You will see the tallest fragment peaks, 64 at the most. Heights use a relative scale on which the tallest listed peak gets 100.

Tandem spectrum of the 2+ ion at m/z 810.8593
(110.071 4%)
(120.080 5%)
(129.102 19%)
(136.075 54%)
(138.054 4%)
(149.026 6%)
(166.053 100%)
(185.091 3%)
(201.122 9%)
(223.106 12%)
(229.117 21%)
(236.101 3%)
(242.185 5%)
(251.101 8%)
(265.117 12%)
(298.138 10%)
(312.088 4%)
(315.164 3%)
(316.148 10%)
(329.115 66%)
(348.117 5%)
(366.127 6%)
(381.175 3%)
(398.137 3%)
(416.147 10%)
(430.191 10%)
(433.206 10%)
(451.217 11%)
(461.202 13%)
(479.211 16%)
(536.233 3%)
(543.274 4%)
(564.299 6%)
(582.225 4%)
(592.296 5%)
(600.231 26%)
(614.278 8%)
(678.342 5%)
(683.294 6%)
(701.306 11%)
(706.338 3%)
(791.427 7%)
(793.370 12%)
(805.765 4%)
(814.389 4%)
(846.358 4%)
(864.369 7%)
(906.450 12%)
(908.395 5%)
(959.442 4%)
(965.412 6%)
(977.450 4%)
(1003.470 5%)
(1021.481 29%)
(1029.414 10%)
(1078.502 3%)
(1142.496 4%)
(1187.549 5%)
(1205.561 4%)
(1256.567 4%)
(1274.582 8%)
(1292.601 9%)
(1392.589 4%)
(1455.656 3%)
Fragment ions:
- y1, 166.05
- y2, 329.12
- y3, 416.15
- y5, 600.23
- y9, 1029.41
- y10, 1142.50
- y12, 1392.59
- b2, 229.12
- b3, 316.15
- b4, 479.21
- b5, 592.30
- b7, 791.43
- b8, 906.45
- b9, 1021.48
- b11, 1205.56
- b12, 1292.60
- b13, 1455.66
- y2-CH4SO, 265.12
- y3-H2O, 398.14
- y5-CH4SO, 536.23
- y5-H2O, 582.23
- y9-CH4SO, 965.41
- y10-CH4SO, 1078.50
- b3-H2O, 298.14
- b4-H2O, 461.20
- b9-H2O, 1003.47
- b11-H2O, 1187.55
- b12-H2O, 1274.58
- a2, 201.12
- a4, 451.22
- a5, 564.30
- int PS, 185.09
- int SY-CO, 223.11
- int IK, 242.19
- int SY, 251.10
- int KAD, 315.16
- int DSY-H2O, 348.12
- int DSY, 366.13
- int KADD, 430.19
- Imm-Y, 136.08
Best candidate: IDSYIKADDPSSYM(ox)
Chance of being right: 99%
Modifications: oxidation on M14
Molecular formula: C70H105N15O27S
Precursor error: +1.0 ppm
Bonds covered: 10 of 13
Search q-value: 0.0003
From protein: Clathrin heavy chain 1 (CLTC, Q00610)
Residues: 1125-1138
Protein's organism: Homo sapiens

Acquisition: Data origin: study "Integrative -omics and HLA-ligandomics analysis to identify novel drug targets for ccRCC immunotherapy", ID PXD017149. The sample was prepared from Homo sapiens. HLA ligandomics of clear cell renal cell carcinoma tumors, paired non-tumor kidney tissue and benign tissues was used to find tumor-exclusive HLA-presented peptides. These were intersected with ccRCC-enriched pathway genes from transcriptomics to propose immunotherapy targets. Sample conditions: material: tumor tissue; clinical group: clear cell renal cell carcinoma; extract: HLA class II peptides (Tü39 and L243 immunoprecipitation). The peptides went into the measurement without being digested by a protease. The instrument in this experiment was LTQ Orbitrap; ions were fragmented by HCD.